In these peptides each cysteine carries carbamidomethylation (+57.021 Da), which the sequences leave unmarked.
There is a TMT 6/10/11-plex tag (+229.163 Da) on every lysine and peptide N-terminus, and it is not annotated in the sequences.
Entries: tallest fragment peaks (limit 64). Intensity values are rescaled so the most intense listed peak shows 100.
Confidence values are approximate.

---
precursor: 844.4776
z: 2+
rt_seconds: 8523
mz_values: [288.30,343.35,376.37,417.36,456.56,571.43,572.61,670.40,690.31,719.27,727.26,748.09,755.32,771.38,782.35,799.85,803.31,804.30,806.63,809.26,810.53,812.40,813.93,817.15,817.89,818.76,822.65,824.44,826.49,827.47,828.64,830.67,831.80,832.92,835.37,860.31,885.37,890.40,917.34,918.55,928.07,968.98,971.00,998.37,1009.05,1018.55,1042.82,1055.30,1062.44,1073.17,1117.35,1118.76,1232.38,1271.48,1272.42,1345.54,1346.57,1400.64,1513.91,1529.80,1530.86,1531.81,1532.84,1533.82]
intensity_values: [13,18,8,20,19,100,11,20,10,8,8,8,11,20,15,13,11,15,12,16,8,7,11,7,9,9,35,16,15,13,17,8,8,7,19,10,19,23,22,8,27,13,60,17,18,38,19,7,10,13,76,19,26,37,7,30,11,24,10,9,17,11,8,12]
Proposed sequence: LLDVTGGLGTDELR
Estimated confidence: 99%
Competing matches: nothing close
Modifications: only the fixed ones | Molecular formula: C70[13C]4H127N18[15N]O25 | Calculated mass: 1686.9355 Da | Share of listed intensity explained: 52% | From protein: Ribosomal biogenesis protein LAS1L (LAS1L, Q9Y4W2) | Protein positions: 99-112 | Stretches of unproven order: T10-D11
Fragment assignments:
ion	m/z
y2	288.30
y3	417.36
y6	690.31
y7	803.31
y8	860.31
y9	917.34
y10	1018.55
y11	1117.35
y12	1232.38
y13	1345.54
b1	343.35
b3	571.43
b4	670.40
b5	771.38
b6	828.64
b7	885.37
b8	998.37
b9	1055.30
b11	1271.48
b12	1400.64
b13	1513.91
b6-H2O	810.53
precursor-H2O^2+	835.37
b3 isotope	572.61
b11 isotope	1272.42
y13 isotope	1346.57

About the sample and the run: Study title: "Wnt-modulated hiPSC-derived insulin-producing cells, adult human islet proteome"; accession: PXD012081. Sample: Homo sapiens. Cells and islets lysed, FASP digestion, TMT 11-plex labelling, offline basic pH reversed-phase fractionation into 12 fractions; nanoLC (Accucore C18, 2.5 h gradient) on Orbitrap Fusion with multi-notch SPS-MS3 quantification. Sample details: run type: fraction series; material: hiPSC-derived pancreatic endocrine cells and adult pancreatic islets (mixed in TMT pool); extract: basic pH reversed-phase peptide fraction. The sample was digested using trypsin. Acquisition: CID on Orbitrap Fusion. Fragment m/z values are accurate only to about 0.5.